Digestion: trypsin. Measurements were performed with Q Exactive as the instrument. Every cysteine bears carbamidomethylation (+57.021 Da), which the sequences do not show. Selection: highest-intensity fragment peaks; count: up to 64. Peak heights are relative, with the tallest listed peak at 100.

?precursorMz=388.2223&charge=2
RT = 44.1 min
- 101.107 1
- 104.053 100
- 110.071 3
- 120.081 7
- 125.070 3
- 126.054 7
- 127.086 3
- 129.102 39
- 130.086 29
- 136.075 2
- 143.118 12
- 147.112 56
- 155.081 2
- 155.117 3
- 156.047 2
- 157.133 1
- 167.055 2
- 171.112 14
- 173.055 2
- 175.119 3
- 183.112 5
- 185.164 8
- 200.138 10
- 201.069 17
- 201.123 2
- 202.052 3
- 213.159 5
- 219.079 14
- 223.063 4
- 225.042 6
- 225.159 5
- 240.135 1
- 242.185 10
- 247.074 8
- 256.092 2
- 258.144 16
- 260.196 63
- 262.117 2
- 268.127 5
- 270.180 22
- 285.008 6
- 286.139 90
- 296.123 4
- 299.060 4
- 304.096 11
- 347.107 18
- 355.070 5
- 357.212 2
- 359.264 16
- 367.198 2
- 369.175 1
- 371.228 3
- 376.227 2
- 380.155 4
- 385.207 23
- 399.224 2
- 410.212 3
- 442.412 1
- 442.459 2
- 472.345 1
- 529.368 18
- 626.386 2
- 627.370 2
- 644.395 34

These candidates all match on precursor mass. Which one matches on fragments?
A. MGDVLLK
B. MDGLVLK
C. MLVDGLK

B, sequence MDGLVLK. Matches (b and y ions) = 5 for A, 8 for B and 3 for C.

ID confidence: 99%
Marked peaks:
ion	m/z
y1	147.11
y2	260.20
y3	359.26
y4	472.35
y5	529.37
y6	644.40
b2	247.07
b3	304.10
y1-H2O	129.10
y1-NH3	130.09
y2-H2O	242.19
y6-H2O	626.39
y6-NH3	627.37
a2	219.08
internal GL-CO	143.12
internal GL	171.11
internal DG	173.06
internal LV-CO	185.16
internal LV	213.16
internal GLV	270.18
internal DGL	286.14
internal DGLV	385.21
immonium K	101.11
immonium M	104.05